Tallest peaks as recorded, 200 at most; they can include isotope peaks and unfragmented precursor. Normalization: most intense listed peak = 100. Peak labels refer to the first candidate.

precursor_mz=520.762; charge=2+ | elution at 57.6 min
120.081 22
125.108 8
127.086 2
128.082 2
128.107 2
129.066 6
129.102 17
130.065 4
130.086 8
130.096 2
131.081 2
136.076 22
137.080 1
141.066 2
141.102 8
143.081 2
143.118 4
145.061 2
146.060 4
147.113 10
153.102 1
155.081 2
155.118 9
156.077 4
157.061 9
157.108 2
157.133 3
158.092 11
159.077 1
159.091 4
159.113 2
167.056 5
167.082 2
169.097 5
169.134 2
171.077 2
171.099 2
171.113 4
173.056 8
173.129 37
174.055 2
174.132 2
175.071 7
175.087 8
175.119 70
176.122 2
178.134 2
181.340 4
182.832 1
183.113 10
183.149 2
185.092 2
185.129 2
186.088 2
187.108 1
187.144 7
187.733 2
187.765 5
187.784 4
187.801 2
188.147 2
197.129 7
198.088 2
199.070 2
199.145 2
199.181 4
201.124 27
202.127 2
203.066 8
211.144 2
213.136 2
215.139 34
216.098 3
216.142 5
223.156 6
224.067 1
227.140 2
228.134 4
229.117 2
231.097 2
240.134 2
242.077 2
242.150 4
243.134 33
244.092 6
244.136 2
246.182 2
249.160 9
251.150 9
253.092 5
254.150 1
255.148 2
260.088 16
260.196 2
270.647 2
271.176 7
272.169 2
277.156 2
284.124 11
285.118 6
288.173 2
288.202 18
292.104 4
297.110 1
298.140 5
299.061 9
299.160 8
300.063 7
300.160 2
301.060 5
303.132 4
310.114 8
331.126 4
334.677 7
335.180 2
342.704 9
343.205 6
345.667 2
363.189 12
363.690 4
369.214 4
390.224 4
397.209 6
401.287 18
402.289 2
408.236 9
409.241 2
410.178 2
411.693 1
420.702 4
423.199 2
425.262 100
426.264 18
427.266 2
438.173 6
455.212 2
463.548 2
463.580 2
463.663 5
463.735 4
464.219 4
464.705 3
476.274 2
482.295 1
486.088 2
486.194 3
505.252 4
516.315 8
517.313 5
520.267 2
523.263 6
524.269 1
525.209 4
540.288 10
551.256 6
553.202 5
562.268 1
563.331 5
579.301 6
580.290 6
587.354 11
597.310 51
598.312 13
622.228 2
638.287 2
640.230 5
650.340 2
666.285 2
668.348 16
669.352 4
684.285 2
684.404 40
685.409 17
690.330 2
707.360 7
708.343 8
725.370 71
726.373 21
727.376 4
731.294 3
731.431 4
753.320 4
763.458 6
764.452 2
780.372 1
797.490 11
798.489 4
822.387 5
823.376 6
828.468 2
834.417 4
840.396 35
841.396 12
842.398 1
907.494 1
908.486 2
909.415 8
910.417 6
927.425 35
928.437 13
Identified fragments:
175.119	y1
288.202	y2
516.315	y4
244.092	b2
331.126	b3
525.209	b5
638.287	b6
753.320	b7
157.108	y1-18
158.092	y1-17
271.176	y2-17
216.098	a2
303.132	a3
176.122	y1 isotope
517.313	y4 isotope
Interpretation: QDSGHLDLR
P(correct): 45%
Lower-ranked matches: QDSGHDLLR - 15%
These differ by one swap of neighbours.

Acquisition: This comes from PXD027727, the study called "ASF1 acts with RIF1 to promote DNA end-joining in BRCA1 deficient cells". The sample was prepared from Homo sapiens. Conditions of this sample: strain: HEK293T; material: cells; genotype: overexpression of SFB-tagged ASF1B; treatment: bait: SFB-ASF1B; extract: tandem affinity purification. The protein sample was treated with trypsin for digestion. The mass spectrometer used was Q Exactive HF, with HCD as the fragmentation method.